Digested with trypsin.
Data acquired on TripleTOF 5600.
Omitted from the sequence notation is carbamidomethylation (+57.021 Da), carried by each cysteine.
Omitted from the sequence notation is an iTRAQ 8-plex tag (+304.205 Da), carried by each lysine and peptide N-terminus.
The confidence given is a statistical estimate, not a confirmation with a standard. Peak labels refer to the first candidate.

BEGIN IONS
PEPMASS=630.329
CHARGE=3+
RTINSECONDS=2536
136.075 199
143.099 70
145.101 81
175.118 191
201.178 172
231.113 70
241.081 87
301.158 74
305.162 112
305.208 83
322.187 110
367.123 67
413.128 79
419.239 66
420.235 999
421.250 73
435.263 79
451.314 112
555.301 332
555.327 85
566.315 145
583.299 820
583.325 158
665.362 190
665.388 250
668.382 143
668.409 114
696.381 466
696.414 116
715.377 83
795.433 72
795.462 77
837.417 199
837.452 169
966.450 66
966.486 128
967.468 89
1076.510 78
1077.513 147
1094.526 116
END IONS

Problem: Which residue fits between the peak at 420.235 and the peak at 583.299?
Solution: The observed gap, 163.064, agrees with the residue mass of tyrosine (Y), 163.063.

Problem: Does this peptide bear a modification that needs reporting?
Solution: No, none to report.

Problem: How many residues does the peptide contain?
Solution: Its length is 13 residues.

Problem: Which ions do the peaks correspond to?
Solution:
| m/z | ion |
|---|---|
| 175.12 | y1+ +R |
| 322.19 | y2+ +F |
| 435.26 | y3+ +L |
| 566.32 | y4+ +M |
| 665.39 | y5+ +V |
| 837.42 | y7+ +GD |
| 966.49 | y8+ +E |
| 1094.53 | y9+ +Q |
| 420.24 | b1+ +D |
| 583.30 | b2+ +Y |
| 696.38 | b3+ +I |
| 795.46 | b4+ +V |
| 305.16 | y2-NH3+ |
| 1076.51 | y9-H2O+ |
| 1077.51 | y9-NH3+ |
| 555.30 | a2+ |
| 668.38 | a3+ |
| 231.11 | int VM |
| 136.08 | Imm-Y |

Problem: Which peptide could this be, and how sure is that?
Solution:
1. DYIVQEGDVMLFR (0.99)

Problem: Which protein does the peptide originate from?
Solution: Obg-like ATPase 1 (Ahy_B03g064756, A0A445A0D4), residues 509 to 521 (shared; other genes: 1).

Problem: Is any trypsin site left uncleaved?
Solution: No.

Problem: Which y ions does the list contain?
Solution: y1, y2, y3, y4, y5, y7, y8 and y9.